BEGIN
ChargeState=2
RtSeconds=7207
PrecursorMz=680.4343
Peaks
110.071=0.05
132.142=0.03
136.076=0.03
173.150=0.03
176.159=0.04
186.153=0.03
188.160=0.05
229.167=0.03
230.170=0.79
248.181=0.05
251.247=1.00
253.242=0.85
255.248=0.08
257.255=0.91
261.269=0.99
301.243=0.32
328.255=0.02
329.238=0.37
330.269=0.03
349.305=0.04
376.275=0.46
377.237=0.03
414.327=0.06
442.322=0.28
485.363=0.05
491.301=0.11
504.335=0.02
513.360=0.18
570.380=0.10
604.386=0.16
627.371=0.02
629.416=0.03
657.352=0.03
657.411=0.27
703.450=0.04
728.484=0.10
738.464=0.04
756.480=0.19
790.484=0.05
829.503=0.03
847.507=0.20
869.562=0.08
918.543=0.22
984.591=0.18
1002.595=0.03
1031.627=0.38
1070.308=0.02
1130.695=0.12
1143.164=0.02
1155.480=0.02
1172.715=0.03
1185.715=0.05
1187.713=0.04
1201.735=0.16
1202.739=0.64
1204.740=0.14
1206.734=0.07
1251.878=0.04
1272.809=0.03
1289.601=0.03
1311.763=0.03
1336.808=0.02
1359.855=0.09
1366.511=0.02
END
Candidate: [TMT6plex]-VLAGSVIDK[TMT6plex] (99%)
Modified residues: a TMT 6/10/11-plex tag on the N-terminus and a TMT 6/10/11-plex tag on K9
Molecular formula: C56[13C]8H112N12[15N]2O17
Calculated monoisotopic mass: 1358.8539 Da
Share of listed intensity explained: 45%
Cleavages seen: 8 of 8
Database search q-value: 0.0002
From protein: MAGUK p55 subfamily member 6 (MGAL_10B005294, A0A8B6DCW7)
Residues: 174-182
Taxon: Mytilus galloprovincialis
Neutral mass: 1358.854 Da
Matched peaks: 230.17 is intact tag | 301.24 is a_1 | 329.24 is b_1 | 376.28 is y_1 | 414.33 is a_2 | 442.32 is b_2 | 485.36 is a_3 | 491.30 is y_2 | 513.36 is b_3 | 570.38 is b_4 | 604.39 is y_3 | 629.42 is a_5 | 657.41 is b_5 | 703.45 is y_4 | 728.48 is a_6 | 738.46 is b_6-18 | 756.48 is b_6 | 790.48 is y_5 | 829.50 is y_6-18 | 847.51 is y_6 | 869.56 is b_7 | 918.54 is y_7 | 984.59 is b_8 | 1031.63 is y_8 | 1359.86 is prec

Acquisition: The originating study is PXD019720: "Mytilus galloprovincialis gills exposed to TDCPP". Sample source (organism): Mytilus galloprovincialis. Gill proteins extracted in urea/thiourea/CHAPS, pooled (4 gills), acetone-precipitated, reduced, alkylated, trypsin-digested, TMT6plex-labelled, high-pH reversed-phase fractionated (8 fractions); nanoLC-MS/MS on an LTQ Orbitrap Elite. Sample conditions: run type: fraction series; material: gills; mixed conditions: control, solvent control (acetone) and TDCPP 10 µg/L at 7 and 28 days; extract: high pH reversed-phase peptide fraction; fraction: fraction 6. Peptides were generated by digestion with trypsin. Analysis was carried out on LTQ Orbitrap Elite.